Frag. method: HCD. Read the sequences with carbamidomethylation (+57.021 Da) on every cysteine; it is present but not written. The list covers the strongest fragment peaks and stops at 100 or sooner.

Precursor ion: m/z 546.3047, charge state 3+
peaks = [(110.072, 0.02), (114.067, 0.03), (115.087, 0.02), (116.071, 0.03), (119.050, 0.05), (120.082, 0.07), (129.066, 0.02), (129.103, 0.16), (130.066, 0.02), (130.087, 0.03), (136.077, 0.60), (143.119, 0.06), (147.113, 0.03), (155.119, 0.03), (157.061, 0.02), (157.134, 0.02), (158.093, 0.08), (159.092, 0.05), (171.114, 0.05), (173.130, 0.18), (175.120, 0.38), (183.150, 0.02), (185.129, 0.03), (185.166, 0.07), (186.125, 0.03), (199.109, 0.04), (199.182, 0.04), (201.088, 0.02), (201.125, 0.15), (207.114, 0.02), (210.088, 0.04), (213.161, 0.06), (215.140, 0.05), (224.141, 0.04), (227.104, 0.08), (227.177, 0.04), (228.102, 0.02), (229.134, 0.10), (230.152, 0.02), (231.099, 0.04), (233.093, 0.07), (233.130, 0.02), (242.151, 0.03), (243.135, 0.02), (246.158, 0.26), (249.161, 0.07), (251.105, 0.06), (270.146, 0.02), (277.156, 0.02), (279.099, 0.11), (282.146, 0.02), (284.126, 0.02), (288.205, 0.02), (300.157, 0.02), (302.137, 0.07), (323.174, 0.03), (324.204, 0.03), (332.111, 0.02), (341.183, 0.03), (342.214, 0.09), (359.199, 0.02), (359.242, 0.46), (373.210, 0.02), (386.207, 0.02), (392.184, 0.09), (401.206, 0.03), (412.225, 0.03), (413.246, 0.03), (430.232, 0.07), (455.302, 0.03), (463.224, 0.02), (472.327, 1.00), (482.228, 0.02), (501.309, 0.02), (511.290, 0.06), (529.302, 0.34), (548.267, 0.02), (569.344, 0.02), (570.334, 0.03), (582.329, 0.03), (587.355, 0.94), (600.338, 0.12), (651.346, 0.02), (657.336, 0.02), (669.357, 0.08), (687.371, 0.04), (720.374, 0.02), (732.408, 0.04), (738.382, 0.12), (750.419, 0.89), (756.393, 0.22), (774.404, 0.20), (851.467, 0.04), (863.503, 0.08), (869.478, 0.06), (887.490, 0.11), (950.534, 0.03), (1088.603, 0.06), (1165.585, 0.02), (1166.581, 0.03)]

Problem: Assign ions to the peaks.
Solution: 175.120 (y1), 246.158 (y2), 359.242 (y3), 472.327 (y4), 587.355 (y5), 750.419 (y6), 863.503 (y7), 950.534 (y8), 230.152 (b2), 359.199 (b3), 430.232 (b4), 529.302 (b5), 600.338 (b6), 687.371 (b7), 774.404 (b8), 887.490 (b9), 1165.585 (b11), 158.093 (y1-NH3), 229.134 (y2-NH3), 342.214 (y3-NH3), 455.302 (y4-NH3), 569.344 (y5-H2O), 570.334 (y5-NH3), 732.408 (y6-H2O), 341.183 (b3-H2O), 412.225 (b4-H2O), 511.290 (b5-H2O), 582.329 (b6-H2O), 669.357 (b7-H2O), 756.393 (b8-H2O), 869.478 (b9-H2O), 501.309 (a5), 143.119 (int. AV-CO), 157.134 (int. LA-CO), 171.114 (int. AV), 173.130 (int. SL-CO), 185.129 (int. LA), 199.182 (int. IL-CO), 201.088 (int. EA), 201.125 (int. SL), 227.177 (int. IL), 231.099 (int. TE), 242.151 (int. AVA), 249.161 (int. LY-CO), 251.105 (int. YD-CO), 277.156 (int. LY), 279.099 (int. YD), 282.146 (int. EAV-H2O), 284.126 (int. TEA-H2O), 300.157 (int. EAV), 302.137 (int. TEA), 392.184 (int. LYD), 401.206 (int. TEAV), 136.077 (Imm-Y), 1166.581 (b11 isotope)

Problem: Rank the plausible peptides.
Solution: KTEAVASSLYDILAR
Confidence: 0.99
Alternative assignments: -

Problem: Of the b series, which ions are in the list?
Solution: b2, b3, b4, b5, b6, b7, b8, b9 and b11.

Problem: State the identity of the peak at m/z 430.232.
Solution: Peak m/z 430.232 -> b4: the first 4 residues (KTEA), charge 1+.